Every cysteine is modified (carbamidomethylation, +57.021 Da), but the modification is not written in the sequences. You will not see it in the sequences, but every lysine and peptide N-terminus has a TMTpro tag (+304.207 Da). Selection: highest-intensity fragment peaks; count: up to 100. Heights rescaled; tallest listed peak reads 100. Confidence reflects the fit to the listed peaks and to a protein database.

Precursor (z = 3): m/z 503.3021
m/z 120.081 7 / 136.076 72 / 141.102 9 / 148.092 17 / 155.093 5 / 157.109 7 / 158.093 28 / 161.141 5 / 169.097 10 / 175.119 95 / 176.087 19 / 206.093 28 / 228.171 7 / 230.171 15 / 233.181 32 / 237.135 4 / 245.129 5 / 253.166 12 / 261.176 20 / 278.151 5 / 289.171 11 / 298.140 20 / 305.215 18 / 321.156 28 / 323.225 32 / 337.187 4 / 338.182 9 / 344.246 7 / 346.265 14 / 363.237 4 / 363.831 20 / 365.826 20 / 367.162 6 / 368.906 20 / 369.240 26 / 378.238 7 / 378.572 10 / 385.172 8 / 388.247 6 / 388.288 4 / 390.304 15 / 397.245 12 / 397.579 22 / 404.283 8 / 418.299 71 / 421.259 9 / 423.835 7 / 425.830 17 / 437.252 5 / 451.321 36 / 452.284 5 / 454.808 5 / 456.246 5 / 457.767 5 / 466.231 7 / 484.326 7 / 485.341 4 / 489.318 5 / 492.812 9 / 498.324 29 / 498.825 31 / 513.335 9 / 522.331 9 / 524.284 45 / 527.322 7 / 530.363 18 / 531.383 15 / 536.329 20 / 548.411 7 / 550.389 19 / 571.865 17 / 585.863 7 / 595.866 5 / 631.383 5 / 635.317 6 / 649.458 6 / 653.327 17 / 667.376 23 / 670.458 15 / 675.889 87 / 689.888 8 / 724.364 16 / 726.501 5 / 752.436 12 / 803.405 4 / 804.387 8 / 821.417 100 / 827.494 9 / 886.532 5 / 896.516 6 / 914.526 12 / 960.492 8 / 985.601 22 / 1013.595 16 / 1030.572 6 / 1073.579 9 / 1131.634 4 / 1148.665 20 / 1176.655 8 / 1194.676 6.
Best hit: LLRPAESVYR, very high, 99%
PTMs: only the fixed ones
Theoretical neutral mass: 1506.8843 Da
Matched intensity: 42%
Ions assigned: y7 = 821.417, y1 = 175.119, immonium Y = 136.076, b1 = 418.299, y4 = 524.284, y1-NH3 = 158.093, y2-NH3 = 321.156, b7^2 = 536.329, int. PAE = 298.140, whole tag = 305.215, y5 = 653.327, y6 = 724.364, b3-NH3 = 670.458, a1 = 390.304, b2 = 531.383, y9-NH3 = 1073.579, b6^2 = 492.812, y2 = 338.182, int. PAES = 385.172, y8-NH3 = 960.492, y7-NH3 = 804.387, b3^2 = 344.246, b7-H2O^2 = 527.322, b8^2 = 585.863, y1-H2O = 157.109, y5-H2O = 635.317, y3 = 437.252, y7-H2O = 803.405

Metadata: Sample from Rattus norvegicus. The sample: material: whole brain. The proteins were cleaved with trypsin. MS instrument: Orbitrap Fusion | fragmentation: HCD.